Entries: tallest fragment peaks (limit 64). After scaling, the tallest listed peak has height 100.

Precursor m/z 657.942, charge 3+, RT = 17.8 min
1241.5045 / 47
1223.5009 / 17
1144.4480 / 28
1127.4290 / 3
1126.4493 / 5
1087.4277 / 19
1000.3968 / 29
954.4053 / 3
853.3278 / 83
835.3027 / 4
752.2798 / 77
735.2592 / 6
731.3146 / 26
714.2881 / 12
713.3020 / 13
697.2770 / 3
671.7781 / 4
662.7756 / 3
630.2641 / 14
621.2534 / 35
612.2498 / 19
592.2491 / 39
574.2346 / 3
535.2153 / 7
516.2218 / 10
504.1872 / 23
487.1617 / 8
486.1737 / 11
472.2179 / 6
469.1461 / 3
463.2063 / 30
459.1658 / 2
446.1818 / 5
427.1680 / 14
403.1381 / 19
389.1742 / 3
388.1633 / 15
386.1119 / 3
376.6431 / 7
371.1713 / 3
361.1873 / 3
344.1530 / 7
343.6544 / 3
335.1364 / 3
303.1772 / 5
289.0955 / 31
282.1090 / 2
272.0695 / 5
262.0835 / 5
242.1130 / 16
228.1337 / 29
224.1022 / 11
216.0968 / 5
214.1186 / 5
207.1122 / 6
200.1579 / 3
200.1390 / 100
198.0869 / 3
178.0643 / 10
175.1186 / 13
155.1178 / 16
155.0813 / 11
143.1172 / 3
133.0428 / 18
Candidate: (+57.02)-GIC(+57.02)QNTPGSFTC(+57.02)EC(+57.02)QR, fair, 70%
What each peak is: immonium C(cam) = 133.0428; int PG = 155.0813; y1 = 175.1186; int NT-18 = 198.0869; a2 = 200.1390; int NT = 216.0968; int PGS-18 = 224.1022; b2 = 228.1337; int PGS = 242.1130; int TC(+57.02) = 262.0835; int C(+57.02)Q = 289.0955; y2 = 303.1772; int QNT = 344.1530; y5^2+ = 376.6431; b3 = 388.1633; int C(+57.02)QN = 403.1381; y6^2+ = 427.1680; y3-17 = 446.1818; y3 = 463.2063; int C(+57.02)QNT = 504.1872; b4 = 516.2218; y8-18^2+ = 535.2153; y4-18 = 574.2346; y4 = 592.2491; b5-18 = 612.2498; y10^2+ = 621.2534; b5 = 630.2641; y11-18^2+ = 662.7756; y11^2+ = 671.7781; b6-18 = 713.3020; b6-17 = 714.2881; b6 = 731.3146; y5-17 = 735.2592; y5 = 752.2798; y6 = 853.3278; b9-18 = 954.4053; y7 = 1000.3968; y8 = 1087.4277; y9-17 = 1127.4290; y9 = 1144.4480; y10-18 = 1223.5009; y10 = 1241.5045

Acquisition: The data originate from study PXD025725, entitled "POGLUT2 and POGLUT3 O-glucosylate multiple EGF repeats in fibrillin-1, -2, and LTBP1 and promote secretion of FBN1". This one is from Homo sapiens. Sample details: strain: HEK293T; material: recombinant protein purified from conditioned medium; genotype: POGLUT2 and POGLUT3 double knockout; protein: FBN1 C-terminal fragment. Enzyme used for proteolysis: trypsin. Spectra were recorded on Q Exactive using HCD fragmentation.